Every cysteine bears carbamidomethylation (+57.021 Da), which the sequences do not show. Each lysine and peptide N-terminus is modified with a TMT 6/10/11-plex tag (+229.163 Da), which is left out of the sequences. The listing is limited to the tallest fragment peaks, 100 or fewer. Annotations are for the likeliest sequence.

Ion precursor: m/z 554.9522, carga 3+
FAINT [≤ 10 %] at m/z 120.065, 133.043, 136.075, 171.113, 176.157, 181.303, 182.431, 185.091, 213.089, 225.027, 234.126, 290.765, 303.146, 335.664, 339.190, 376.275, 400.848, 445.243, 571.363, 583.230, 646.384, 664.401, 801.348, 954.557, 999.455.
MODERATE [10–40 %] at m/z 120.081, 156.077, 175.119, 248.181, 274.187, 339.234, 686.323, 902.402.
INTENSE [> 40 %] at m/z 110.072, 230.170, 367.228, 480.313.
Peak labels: 175.119 -> y1 +R, 686.323 -> y5, 801.348 -> y6 +D, 902.402 -> y7 +T, 999.455 -> y8 +P, 367.228 -> b1 +H, 480.313 -> b2 +L, 664.401 -> b4 +PS, 646.384 -> b4-H2O, 339.234 -> a1, 185.091 -> internal PS, 110.072 -> imm H, 120.081 -> imm F, 136.075 -> imm Y, 230.170 -> tag ion
Shortlist:
1. HLPSPTDSNFYR | 99%
Molecular formula: C72[13C]4H112N19[15N]O22; Theoretical neutral mass: 1661.8365 Da; Precursor error: -1.0 ppm; Share of listed intensity explained: 73%; Bond coverage: 7 of 11; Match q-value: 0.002; Source protein: Epidermal growth factor receptor (EGFR, P00533); Taxon: Homo sapiens; Precursor neutral mass: 1661.835 Da

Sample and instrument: The material is from Homo sapiens. The sample: material: lysate mix of HEK293, K-562, HepG2 cells and placenta; method: kinobeads pull-down, TMT labelled. The digestion used trypsin.